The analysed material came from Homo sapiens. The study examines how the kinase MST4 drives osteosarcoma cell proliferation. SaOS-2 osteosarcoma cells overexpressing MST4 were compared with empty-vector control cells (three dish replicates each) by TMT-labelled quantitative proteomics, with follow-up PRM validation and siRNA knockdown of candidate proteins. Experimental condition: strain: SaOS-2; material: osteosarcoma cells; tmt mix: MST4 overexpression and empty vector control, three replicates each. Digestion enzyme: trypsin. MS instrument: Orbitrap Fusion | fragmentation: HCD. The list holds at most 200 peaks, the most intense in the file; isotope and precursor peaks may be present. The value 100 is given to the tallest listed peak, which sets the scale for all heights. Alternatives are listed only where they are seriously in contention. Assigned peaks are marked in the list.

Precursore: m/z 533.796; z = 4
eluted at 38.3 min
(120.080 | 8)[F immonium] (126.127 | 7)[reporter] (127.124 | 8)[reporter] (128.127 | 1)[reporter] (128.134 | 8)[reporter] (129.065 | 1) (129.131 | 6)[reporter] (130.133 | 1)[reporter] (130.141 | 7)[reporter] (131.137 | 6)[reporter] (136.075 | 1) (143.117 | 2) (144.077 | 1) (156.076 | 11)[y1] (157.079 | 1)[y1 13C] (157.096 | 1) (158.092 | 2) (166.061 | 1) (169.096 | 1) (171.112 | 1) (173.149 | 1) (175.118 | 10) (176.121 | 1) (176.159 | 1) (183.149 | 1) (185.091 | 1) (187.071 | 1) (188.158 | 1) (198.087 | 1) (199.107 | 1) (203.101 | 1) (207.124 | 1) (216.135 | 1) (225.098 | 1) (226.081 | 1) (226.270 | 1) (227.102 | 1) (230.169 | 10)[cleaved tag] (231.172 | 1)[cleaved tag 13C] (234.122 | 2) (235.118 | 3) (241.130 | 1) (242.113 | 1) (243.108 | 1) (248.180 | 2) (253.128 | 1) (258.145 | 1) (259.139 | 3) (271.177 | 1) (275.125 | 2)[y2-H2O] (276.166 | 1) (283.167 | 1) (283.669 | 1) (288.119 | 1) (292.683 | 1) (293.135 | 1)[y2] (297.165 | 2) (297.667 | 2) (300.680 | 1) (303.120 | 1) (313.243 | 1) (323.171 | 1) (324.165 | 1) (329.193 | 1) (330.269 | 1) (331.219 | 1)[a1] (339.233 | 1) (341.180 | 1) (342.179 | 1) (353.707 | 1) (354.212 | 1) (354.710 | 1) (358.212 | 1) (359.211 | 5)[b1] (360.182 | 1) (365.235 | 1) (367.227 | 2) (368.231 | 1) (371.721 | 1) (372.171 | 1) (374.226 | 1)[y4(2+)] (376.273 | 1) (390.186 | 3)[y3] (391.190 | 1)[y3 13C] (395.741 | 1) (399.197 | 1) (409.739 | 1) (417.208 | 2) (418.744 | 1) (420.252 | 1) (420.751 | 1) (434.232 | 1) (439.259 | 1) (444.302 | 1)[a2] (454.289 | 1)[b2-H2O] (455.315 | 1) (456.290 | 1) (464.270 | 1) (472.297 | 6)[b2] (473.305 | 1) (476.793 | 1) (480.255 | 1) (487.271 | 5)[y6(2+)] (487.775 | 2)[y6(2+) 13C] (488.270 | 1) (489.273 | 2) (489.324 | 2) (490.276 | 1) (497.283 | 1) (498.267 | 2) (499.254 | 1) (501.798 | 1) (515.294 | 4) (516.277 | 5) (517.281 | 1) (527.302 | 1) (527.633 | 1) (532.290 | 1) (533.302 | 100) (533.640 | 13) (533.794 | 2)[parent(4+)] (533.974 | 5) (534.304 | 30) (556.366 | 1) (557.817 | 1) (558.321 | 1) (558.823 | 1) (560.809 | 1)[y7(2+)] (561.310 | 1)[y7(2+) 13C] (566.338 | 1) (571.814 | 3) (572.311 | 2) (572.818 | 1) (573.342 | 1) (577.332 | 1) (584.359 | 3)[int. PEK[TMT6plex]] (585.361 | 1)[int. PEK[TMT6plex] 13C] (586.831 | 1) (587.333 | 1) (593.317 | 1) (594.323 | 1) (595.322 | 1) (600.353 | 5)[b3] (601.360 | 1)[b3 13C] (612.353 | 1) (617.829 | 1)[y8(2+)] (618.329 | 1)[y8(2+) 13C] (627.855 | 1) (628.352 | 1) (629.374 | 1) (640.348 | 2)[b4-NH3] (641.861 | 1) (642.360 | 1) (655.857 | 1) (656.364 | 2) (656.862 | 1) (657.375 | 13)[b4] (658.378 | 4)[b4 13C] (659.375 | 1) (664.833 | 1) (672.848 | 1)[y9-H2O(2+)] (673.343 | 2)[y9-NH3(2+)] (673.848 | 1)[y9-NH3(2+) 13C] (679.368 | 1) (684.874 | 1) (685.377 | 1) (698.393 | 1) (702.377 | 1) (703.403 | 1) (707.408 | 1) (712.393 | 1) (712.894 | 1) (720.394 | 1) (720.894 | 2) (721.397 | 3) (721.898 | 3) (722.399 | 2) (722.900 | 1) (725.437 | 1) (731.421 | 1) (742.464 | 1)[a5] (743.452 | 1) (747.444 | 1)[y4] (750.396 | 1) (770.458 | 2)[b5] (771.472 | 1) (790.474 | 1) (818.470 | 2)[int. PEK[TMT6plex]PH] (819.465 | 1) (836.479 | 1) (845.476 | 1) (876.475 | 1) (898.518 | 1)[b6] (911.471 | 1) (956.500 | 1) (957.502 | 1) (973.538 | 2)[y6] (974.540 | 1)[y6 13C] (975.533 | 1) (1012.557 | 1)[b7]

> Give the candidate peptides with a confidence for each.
{"[TMT6plex]-ELQGLQNFPEK[TMT6plex]PHH": "firm"}

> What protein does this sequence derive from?
Protein UXT (UXT, Q9UBK9), residues 144 to 157.

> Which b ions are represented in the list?
b1, b2, b3, b4, b5, b6 and b7.

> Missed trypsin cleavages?
Missed cleavages: none.

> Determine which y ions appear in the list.
y1, y2, y3, y4, y6, y7 and y8.